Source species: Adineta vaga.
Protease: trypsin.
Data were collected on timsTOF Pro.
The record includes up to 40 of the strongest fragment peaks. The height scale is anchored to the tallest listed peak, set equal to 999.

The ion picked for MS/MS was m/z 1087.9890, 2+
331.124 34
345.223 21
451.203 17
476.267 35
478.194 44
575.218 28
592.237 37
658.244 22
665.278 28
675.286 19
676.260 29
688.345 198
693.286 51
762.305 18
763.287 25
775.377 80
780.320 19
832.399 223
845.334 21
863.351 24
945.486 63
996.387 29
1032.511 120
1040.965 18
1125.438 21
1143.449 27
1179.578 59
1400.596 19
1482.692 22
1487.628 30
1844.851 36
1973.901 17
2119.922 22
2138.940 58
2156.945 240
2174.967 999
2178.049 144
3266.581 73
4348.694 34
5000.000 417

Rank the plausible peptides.
SNEFNTSTDFSLGSPDMGLR
Conf.: secure, 99%

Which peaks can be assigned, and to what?
345.22 (y3), 476.27 (y4), 688.35 (y6), 775.38 (y7), 832.40 (y8), 945.49 (y9), 1032.51 (y10), 1179.58 (y11), 1482.69 (y14), 1844.85 (y17), 1973.90 (y18), 331.12 (b3), 478.19 (b4), 592.24 (b5), 693.29 (b6), 780.32 (b7), 996.39 (b9), 1143.45 (b10), 1400.60 (b13), 1487.63 (b14), 575.22 (b5-NH3), 676.26 (b6-NH3), 762.31 (b7-H2O), 763.29 (b7-NH3), 863.35 (b8-H2O), 1125.44 (b10-H2O), 2174.97 (precursor)

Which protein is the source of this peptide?
Mitochondrial import inner membrane translocase subunit (EDS130_LOCUS8706, A0A813Y0L1, Adineta ricciae), residues 91 to 110.

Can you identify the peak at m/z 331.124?
What appears at m/z 331.124 is b3, namely the first 3 residues (SNE), charge 1+.

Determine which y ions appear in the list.
y3, y4, y6, y7, y8, y9, y10, y11, y14, y17 and y18.

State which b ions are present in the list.
b3, b4, b5, b6, b7, b9, b10, b13 and b14.